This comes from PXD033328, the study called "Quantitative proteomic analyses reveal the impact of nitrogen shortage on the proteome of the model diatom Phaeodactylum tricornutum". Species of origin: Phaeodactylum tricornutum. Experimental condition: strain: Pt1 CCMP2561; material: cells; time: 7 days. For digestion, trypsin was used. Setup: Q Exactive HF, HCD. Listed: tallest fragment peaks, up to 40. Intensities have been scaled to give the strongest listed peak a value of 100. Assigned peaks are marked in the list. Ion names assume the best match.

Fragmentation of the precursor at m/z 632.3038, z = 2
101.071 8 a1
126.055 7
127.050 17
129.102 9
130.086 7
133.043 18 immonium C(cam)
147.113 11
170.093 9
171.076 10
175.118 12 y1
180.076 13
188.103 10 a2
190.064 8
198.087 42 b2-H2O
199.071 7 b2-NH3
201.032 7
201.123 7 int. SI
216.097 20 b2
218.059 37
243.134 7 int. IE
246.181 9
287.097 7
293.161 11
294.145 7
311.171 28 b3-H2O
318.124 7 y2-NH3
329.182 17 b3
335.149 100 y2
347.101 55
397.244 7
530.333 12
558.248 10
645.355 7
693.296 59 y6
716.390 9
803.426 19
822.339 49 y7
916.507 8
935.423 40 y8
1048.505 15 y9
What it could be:
1. QSIIEGSVDC(+57.02)R, 0.99
Mods: carbamidomethylation on C10; Elemental formula: C50H86N16O20S; Monoisotopic mass: 1262.5925 Da; Precursor error: +0.4 ppm; Bond coverage: 6 of 10; Protein match: Small ribosomal subunit protein eS1 (PHATRDRAFT_17545, B7FPM3); Precursor neutral mass: 1262.593 Da